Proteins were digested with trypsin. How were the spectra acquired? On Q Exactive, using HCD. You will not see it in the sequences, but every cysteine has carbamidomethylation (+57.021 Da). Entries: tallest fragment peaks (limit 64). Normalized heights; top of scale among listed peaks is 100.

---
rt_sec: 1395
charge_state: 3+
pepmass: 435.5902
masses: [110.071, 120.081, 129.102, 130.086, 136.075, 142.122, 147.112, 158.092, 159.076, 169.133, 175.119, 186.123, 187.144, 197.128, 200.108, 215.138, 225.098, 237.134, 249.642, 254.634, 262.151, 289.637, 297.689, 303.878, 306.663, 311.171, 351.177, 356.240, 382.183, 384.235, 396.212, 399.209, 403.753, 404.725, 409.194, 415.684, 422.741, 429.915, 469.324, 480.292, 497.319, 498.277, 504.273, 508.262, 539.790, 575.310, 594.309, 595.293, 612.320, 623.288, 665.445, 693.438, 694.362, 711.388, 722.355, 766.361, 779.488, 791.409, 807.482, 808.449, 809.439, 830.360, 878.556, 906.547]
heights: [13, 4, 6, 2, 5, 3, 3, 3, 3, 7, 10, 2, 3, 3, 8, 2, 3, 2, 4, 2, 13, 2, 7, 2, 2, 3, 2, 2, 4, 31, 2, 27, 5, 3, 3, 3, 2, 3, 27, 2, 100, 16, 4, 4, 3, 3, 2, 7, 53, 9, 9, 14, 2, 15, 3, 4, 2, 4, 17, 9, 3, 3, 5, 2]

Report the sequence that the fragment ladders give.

The neutral mass of the precursor (m/z 435.5902, 3+) is 1303.749 Da.

y series, read from the C-terminus, beginning at water plus a proton (19.018):
y1 175.119: +156.101 = R
y2 262.151: +87.032 = S
y3 399.209: +137.058 = H
y4 498.277: +99.068 = V
y5 612.320: +114.043 = N
y6 711.388: +99.068 = V
Beyond the last y ion, up to the whole peptide (MH+): 593.37 = a gap that this step does not resolve

b series, N-terminal end first, starting from the mass of a proton (1.007):
b? 384.235: +383.228 = a gap that this step does not resolve
b? 497.319: +113.084 = L/I
b? 693.438: +196.119 = a gap that may be P + V (this step gives no order)
b? 807.482: +114.044 = N
b? 906.547: +99.065 = V
Delta (MH+ - H2O - last b): 380.20 = a gap that this step does not resolve

Across the two ladders, b 497.319 to the complement of y 711.388: 97.06 = P

Combined: (383.228 Da)LPVNVHSR. These steps give only the mass of each gap. I and L are not distinguished.

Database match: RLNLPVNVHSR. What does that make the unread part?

The gap of 383.228 is RLN, calculated 383.228.
Whole peptide: calculated 1303.747 Da, measured 1303.749.

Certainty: high, 99%
Marked peaks: 110.07 immonium H; 158.09 y1-NH3; 169.13 internal PV-CO; 175.12 y1; 197.13 internal PV; 200.11 y3(2+); 225.10 internal HS; 237.13 internal VH; 249.64 y4(2+); 262.15 y2; 297.69 b5(2+); 306.66 y5(2+); 311.17 internal PVN; 351.18 internal NVH; 356.24 a3; 382.18 y3-NH3; 384.24 b3; 396.21 y7-NH3(2+); 399.21 y3; 404.73 y7(2+); 429.92 p-NH3(3+); 469.32 a4; 480.29 b4-NH3; 497.32 b4; 498.28 y4; 594.31 y5-H2O; 595.29 y5-NH3; 612.32 y5; 665.45 a6; 693.44 b6; 694.36 y6-NH3; 711.39 y6; 779.49 a7; 791.41 y7-NH3; 807.48 b7; 878.56 a8; 906.55 b8